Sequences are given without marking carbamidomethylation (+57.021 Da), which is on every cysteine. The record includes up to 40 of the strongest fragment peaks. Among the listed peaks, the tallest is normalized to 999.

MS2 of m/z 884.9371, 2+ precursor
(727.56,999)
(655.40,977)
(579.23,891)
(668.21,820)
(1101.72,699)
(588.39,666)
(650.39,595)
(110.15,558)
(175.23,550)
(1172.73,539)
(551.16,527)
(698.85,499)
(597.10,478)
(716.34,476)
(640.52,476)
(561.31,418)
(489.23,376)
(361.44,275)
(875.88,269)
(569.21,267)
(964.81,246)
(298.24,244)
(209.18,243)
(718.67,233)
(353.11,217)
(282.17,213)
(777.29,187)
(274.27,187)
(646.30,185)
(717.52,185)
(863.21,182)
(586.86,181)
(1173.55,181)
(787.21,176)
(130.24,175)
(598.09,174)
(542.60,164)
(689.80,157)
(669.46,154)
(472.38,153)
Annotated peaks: 175.23 is y1 +R | 274.27 is y2 +V | 361.44 is y3 +S | 489.23 is y4 +Q | 588.39 is y5 +V | 716.34 is y6 +Q | 964.81 is y8 +TF | 1101.72 is y9 +H | 1172.73 is y10 +A | 586.86 is y10++ | 655.40 is y11++ +H | 698.85 is y12++ +S | 727.56 is y13++ +G | 597.10 is b5 | 668.21 is b6 +A | 472.38 is y4-NH3 | 542.60 is y9-H2O++ | 718.67 is y13-H2O++ | 298.24 is b2-H2O | 579.23 is b5-H2O | 650.39 is b6-H2O | 787.21 is b7-H2O | 569.21 is a5 | 875.88 is prec-H2O++ | 110.15 is imm H | 598.09 is b5 isotope | 717.52 is y6 isotope | 1173.55 is y10 isotope
Assignment: EWGSHAHTFQVQSVR (99%)
Calculated mass: 1767.8441 Da | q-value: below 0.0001 | From protein: Beta-crystallin A4 (Cryba4, Q9JJV0) | Organism: Mus musculus

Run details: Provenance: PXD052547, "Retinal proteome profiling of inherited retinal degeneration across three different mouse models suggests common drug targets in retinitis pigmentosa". The sample was taken from Mus musculus. The study profiles the retinal proteome of three inherited retinal degeneration mouse models (rd10, RhoP23H/WT and Rpe65 knockout) against age- and sex-matched wild-type mice to find shared disease pathways and drug targets in retinitis pigmentosa. Cohorts were raised at two institutions and measured in three facilities with data-dependent or data-independent acquisition. The runs here are P23H heterozygous retinas from one data-dependent acquisition cohort. Cleaved with trypsin. The fragmentation method was HCD, and the measurements were made on Orbitrap Fusion Lumos. Expect fragment mass errors of up to 0.5 m/z.